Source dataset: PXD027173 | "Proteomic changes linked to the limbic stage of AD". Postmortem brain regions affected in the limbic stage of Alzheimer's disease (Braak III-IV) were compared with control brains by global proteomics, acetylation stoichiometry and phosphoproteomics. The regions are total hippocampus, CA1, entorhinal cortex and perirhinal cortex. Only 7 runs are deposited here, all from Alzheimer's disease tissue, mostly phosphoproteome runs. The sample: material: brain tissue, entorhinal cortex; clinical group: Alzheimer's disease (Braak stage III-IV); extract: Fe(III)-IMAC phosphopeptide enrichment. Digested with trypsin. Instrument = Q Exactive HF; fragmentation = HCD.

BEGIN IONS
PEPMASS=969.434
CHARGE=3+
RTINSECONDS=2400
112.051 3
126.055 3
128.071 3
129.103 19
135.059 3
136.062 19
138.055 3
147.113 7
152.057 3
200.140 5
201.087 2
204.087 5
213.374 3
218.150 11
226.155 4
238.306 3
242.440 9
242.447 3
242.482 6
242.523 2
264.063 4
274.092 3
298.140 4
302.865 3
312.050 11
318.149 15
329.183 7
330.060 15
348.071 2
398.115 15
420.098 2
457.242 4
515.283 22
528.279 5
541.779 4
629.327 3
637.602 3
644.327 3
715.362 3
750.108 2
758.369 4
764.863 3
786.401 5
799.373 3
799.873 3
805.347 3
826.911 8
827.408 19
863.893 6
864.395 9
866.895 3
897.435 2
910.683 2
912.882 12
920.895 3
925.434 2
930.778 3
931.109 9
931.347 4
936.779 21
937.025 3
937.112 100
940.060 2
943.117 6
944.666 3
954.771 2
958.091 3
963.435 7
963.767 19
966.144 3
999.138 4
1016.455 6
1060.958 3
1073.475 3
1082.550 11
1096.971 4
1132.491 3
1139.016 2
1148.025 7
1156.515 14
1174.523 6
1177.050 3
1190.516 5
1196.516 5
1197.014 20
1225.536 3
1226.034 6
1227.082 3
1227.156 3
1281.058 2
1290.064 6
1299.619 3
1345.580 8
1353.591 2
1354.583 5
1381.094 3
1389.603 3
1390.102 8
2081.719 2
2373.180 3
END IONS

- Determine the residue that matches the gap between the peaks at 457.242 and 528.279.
  The residue matching the gap of 71.037 is alanine (A), residue mass 71.037.

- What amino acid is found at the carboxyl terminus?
  Lysine, symbol K.

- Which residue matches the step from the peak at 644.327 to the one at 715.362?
  For a gap of 71.035, the match is alanine (A), with residue mass 71.037.

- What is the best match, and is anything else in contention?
  KAEGAATEEEGTPKES[Phospho]EPQAAAEPAEAK (very likely)

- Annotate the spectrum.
  y1-H2O 129.10, y1 147.11, b2 200.14, y2 218.15, internal-AEP 298.14, b3 329.18, b5 457.24, y5 515.28, b6 528.28, y11++ 541.78, b7 629.33, y6 644.33, y7 715.36, b8 758.37, b15++ 764.86, y8 786.40, b16-H3PO4++ 799.37, b16-H3PO4++ 13C 799.87, b17-H3PO4++ 863.89, b17-H3PO4++ 13C 864.40, y16++ 866.90, b17++ 912.88, p-H3PO4+++ 936.78, p-H2O+++ 963.44, p-NH3+++ 963.77, b10 1016.46, b20++ 1060.96, b11 1073.48, y11 1082.55, b12-H2O 1156.52, b12 1174.52, b23++ 1196.52, y23++ 1225.54, y23++ 13C 1226.03, y25-NH3++ 1281.06, y26-NH3++ 1345.58, y27-NH3++ 1381.09, y27++ 1389.60, y27++ 13C 1390.10

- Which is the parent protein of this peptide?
  Brain acid soluble protein 1 (BASP1, P80723), residues 25 to 52.